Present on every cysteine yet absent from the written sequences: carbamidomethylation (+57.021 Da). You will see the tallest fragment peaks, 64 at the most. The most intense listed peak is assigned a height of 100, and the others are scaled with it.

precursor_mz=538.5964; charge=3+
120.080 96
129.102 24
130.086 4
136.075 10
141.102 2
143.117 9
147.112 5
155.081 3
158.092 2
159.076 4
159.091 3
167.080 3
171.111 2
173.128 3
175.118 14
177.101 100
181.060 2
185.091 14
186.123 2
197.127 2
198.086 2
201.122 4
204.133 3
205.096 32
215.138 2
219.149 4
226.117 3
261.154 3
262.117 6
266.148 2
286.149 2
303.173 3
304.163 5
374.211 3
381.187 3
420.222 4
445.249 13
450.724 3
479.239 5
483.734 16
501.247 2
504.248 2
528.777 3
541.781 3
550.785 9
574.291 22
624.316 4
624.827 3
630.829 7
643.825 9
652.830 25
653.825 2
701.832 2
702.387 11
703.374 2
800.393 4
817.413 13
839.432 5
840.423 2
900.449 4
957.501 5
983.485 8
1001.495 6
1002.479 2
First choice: KTMPDKHDSVNDAR 60%
Assigned peaks:
120.080 96 unassigned
129.102 24 unassigned
130.086 4 unassigned
136.075 10 unassigned
141.102 2 unassigned
143.117 9 unassigned
147.112 5 unassigned
155.081 3 unassigned
158.092 2 y1-17
159.076 4 unassigned
159.091 3 unassigned
167.080 3 unassigned
171.111 2 unassigned
173.128 3 unassigned
175.118 14 y1
177.101 100 unassigned
181.060 2 unassigned
185.091 14 unassigned
186.123 2 unassigned
197.127 2 unassigned
198.086 2 unassigned
201.122 4 unassigned
204.133 3 unassigned
205.096 32 unassigned
215.138 2 unassigned
219.149 4 unassigned
226.117 3 unassigned
261.154 3 unassigned
262.117 6 unassigned
266.148 2 unassigned
286.149 2 unassigned
303.173 3 unassigned
304.163 5 unassigned
374.211 3 unassigned
381.187 3 unassigned
420.222 4 unassigned
445.249 13 unassigned
450.724 3 unassigned
479.239 5 unassigned
483.734 16 unassigned
501.247 2 unassigned
504.248 2 unassigned
528.777 3 unassigned
541.781 3 unassigned
550.785 9 unassigned
574.291 22 y5
624.316 4 unassigned
624.827 3 unassigned
630.829 7 unassigned
643.825 9 unassigned
652.830 25 unassigned
653.825 2 unassigned
701.832 2 unassigned
702.387 11 unassigned
703.374 2 unassigned
800.393 4 unassigned
817.413 13 unassigned
839.432 5 unassigned
840.423 2 unassigned
900.449 4 unassigned
957.501 5 unassigned
983.485 8 unassigned
1001.495 6 unassigned
1002.479 2 unassigned

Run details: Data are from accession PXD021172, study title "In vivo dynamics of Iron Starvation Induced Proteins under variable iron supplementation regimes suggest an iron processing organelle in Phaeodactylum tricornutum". The sample analysed here came from Phaeodactylum tricornutum. Experimental condition: material: cells. Digest: trypsin. Mass spectrometer: Q Exactive Plus.